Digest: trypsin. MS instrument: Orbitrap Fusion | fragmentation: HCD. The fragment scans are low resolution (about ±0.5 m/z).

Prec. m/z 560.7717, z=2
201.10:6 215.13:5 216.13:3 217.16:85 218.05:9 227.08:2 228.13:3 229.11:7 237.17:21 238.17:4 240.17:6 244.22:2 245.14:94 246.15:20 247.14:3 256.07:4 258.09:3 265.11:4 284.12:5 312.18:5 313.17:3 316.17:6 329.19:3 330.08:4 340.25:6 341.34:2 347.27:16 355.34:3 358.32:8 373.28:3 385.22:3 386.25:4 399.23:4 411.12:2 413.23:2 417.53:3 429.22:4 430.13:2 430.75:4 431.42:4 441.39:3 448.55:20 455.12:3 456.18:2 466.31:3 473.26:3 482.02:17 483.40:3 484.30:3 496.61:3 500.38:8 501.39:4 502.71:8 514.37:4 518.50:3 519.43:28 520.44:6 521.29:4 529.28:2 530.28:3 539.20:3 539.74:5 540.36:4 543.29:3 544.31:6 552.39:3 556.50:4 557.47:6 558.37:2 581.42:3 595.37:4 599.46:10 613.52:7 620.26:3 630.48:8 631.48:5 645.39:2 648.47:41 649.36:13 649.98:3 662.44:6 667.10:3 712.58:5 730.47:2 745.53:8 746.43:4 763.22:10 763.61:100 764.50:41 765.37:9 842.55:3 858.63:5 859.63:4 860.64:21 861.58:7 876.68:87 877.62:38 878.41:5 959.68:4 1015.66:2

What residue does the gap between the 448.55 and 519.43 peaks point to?
The residue matching the gap of 70.88 is alanine (A), residue mass 71.04.

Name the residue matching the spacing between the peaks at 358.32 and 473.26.
Spacing 114.94 -> aspartate (D), residue mass 115.03.

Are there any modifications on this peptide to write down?
No modification to report.

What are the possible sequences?
DELDEATTVK [99%]

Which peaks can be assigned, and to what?
* 217.16 = a2
* 227.08 = b2-H2O
* 245.14 = b2
* 340.25 = b3-H2O
* 347.27 = y3
* 358.32 = b3
* 448.55 = y4
* 473.26 = b4
* 519.43 = y5
* 520.44 = y5 isotope
* 630.48 = y6-H2O
* 648.47 = y6
* 649.36 = y6 isotope
* 763.61 = y7
* 764.50 = y7 isotope
* 876.68 = y8
* 877.62 = y8 isotope

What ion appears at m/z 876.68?
The peak at m/z 876.68 is assigned to y8, which represents the last 8 residues (LDEATTVK), charge 1+.

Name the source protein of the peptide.
Vacuolar sorting protein 18 (VPS18, F4IDS7), residues 507 to 516 (not unique: other genes encoding it, 3).

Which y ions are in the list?
y3, y4, y5, y6, y7 and y8.

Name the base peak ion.
It is y7 at m/z 763.61: the last 7 residues (DEATTVK), charge 1+.